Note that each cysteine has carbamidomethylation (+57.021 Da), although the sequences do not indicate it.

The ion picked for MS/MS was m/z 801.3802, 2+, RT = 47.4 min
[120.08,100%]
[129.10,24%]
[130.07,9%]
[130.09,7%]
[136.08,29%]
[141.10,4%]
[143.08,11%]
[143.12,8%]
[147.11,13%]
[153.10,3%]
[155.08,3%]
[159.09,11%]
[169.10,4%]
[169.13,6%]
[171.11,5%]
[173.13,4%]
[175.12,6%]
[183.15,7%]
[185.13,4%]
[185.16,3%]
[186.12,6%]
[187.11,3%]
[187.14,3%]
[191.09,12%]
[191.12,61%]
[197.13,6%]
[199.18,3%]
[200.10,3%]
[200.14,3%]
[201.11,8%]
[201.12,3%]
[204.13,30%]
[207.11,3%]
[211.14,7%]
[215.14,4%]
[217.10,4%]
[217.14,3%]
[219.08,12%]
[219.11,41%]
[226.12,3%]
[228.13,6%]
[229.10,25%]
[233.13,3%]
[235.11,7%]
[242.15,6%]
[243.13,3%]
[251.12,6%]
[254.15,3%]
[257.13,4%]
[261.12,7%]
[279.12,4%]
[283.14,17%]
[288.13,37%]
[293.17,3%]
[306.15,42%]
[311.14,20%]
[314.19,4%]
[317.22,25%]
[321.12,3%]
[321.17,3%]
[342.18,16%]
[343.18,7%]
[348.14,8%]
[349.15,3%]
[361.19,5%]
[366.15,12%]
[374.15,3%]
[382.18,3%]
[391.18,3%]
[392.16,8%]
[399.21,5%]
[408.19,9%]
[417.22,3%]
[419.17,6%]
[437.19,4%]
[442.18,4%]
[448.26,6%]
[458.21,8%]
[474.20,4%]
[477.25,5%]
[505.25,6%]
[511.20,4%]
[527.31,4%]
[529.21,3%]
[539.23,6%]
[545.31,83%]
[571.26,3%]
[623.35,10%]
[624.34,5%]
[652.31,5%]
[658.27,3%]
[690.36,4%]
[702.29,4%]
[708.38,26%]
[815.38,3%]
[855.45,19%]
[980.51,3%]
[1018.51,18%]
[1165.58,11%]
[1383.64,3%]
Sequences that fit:
#1 AFSMFYFYPMIGK: 0.99
Modified residues: none
Chemical formula: C80H108N14O17S2
Mass error: +0.0 ppm
Explained intensity: 78%
Bonds covered: 11 of 12
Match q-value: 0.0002
Measured neutral mass: 1600.746 Da
Assigned peaks:
120.08  imm F
129.10  y1-H2O
130.09  y1-NH3
136.08  imm Y
143.12  int. IG-CO
147.11  y1
171.11  int. IG
186.12  y2-H2O
187.11  y2-NH3
191.09  int. SM-CO
191.12  a2
201.11  b2-H2O
204.13  y2
207.11  int. FS-CO
217.10  int. FS-H2O
219.08  int. SM
219.11  b2
229.10  int. PM
233.13  int. YP-CO
235.11  int. FS
251.12  int. MF-CO
261.12  int. YP
279.12  int. MF
283.14  int. FY-CO
288.13  b3-H2O
306.15  b3
311.14  int. FY
317.22  y3
342.18  int. PMI
348.14  int. FSM-H2O
366.15  int. FSM
392.16  int. YPM
399.21  int. PMIG
408.19  int. FYP
419.17  b4-H2O
437.19  b4
442.18  int. MFY
448.26  y4
458.21  int. FYF
474.20  int. YFY
505.25  int. YPMI
539.23  int. FYPM
545.31  y5
571.26  int. YFYP
708.38  y6
855.45  y7
1018.51  y8
1165.58  y9
1383.64  y11

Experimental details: The digestion used trypsin. Which instrument and fragmentation? Q Exactive HF and HCD.